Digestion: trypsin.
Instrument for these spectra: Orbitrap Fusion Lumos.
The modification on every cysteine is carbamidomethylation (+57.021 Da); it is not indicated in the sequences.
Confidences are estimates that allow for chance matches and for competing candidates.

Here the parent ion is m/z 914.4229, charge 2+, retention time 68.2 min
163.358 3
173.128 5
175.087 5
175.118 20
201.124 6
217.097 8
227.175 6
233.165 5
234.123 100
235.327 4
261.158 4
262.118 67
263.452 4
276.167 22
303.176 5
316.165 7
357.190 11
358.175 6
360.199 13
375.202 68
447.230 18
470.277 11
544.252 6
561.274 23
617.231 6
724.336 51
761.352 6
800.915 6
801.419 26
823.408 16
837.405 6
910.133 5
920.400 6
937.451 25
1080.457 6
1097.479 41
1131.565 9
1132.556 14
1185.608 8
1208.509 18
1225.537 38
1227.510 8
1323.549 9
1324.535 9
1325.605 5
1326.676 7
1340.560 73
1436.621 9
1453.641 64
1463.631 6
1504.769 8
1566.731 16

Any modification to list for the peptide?
No, none to report.

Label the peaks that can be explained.
- y1 +R, 175.12
- y2 +Q, 303.18
- y3 +G, 360.20
- y4 +S, 447.23
- y5 +N, 561.27
- y6 +Y, 724.34
- y7 +V, 823.41
- y8 +N, 937.45
- y9 +C, 1097.48
- y10 +Q, 1225.54
- y11 +D, 1340.56
- y12 +L, 1453.64
- y13 +I, 1566.73
- b2 +NF, 262.12
- b3 +I, 375.20
- y5-NH3, 544.25
- y9-NH3, 1080.46
- y10-NH3, 1208.51
- y11-NH3, 1323.55
- y12-NH3, 1436.62
- b3-H2O, 357.19
- b3-NH3, 358.18
- b4-H2O, 470.28
- a2, 234.12
- int(IL), 227.18
- int(FI-CO), 233.17
- int(FI), 261.16

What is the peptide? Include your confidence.
NFILDQCNVYNSGQR (very strong)

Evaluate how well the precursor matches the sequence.
The calculated m/z equals 914.4258; accordingly, the error equals -3.1 ppm.

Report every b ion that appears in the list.
b2 and b3.

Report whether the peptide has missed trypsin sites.
Count: 0.

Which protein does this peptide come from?
Heterogeneous nuclear ribonucleoprotein U-like protein 2 (HNRNPUL2, Q1KMD3), residues 532 to 546.